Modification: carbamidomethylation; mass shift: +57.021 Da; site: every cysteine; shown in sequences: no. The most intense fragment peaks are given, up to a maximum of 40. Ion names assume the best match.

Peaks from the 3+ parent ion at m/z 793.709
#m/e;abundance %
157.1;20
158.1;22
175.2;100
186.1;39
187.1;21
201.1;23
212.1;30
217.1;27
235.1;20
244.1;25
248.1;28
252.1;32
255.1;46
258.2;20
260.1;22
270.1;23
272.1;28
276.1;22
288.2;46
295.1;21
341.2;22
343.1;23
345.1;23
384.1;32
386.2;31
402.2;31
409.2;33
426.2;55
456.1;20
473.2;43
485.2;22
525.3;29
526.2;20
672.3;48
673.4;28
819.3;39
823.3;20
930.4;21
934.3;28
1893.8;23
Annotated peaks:
| m/z | ion |
|---|---|
| 175.2 | y1+ |
| 426.2 | y3+ |
| 672.3 | y5+ |
| 255.1 | b3-H2O+ |
| 473.2 | b5+ |
| 819.3 | y6+ |
| 186.1 | b2+ |
| 409.2 | y3-NH3+ |
| 384.1 | b4-H2O+ |
| 402.2 | b4+ |
| 525.3 | y4+ |
| 673.4 | y5+ isotope |
| 158.1 | a2+ or y1-NH3+ |
| 930.4 | y7-NH3+ |
| 295.1 | y2-NH3+ |
| 456.1 | b5-NH3+ |
| 157.1 | y1-H2O+ |
Call: [+43.0058]-AASEAVKDAALSCDQFFVNHR
P(correct): 0.40

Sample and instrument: Origin (species): Escherichia coli. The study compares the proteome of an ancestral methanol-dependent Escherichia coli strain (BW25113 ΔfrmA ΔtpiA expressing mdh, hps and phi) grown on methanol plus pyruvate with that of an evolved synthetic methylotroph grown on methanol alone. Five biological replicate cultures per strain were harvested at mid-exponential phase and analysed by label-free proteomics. Enzyme used for proteolysis: trypsin. Instrument = Orbitrap Fusion Lumos. The fragment scans are low resolution (about ±0.5 m/z).